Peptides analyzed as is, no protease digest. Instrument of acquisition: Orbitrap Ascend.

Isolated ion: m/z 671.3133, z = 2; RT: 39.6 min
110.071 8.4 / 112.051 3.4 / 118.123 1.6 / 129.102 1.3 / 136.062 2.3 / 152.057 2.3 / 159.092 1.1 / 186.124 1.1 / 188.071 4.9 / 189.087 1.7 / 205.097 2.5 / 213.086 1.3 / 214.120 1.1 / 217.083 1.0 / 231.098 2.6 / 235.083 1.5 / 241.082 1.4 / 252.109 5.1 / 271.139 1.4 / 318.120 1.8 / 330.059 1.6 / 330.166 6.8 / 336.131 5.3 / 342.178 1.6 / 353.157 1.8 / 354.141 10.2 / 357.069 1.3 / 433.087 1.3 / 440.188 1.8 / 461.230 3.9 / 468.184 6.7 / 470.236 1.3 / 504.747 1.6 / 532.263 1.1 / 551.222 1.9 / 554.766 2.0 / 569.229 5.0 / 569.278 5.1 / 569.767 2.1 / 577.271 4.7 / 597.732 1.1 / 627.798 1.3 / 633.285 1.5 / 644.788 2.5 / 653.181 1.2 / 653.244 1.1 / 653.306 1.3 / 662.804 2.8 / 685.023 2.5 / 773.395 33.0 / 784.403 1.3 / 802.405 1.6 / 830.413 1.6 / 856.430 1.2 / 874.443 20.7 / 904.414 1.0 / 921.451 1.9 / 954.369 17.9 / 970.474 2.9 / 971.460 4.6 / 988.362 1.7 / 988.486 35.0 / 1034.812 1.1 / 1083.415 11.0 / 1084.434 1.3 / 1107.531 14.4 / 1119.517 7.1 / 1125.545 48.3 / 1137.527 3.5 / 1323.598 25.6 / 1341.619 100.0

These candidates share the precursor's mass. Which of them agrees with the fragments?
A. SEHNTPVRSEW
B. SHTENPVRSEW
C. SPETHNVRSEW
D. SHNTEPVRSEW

The peptide is SEHNTPVRSEW (A).

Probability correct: 0.99
Matched peaks: {"H immonium": 110.071, "W immonium": 159.092, "a2": 189.087, "y1": 205.097, "b2": 217.083, "int. HN": 252.109, "b3-H2O": 336.131, "int. HNT": 353.157, "b3": 354.141, "a4": 440.188, "b8(2+)": 461.230, "b4": 468.184, "b9(2+)": 504.747, "b5-H2O": 551.222, "y9-NH3(2+)": 554.766, "b5": 569.229, "y4": 577.271, "y10(2+)": 627.798, "p-NH3(2+)": 662.804, "y6": 773.395, "y7-H2O": 856.430, "y7": 874.443, "b8": 921.451, "y8-H2O": 970.474, "y8-NH3": 971.460, "y8": 988.486, "y9-H2O": 1107.531, "b10-H2O": 1119.517, "y9": 1125.545, "b10": 1137.527, "p": 1341.619}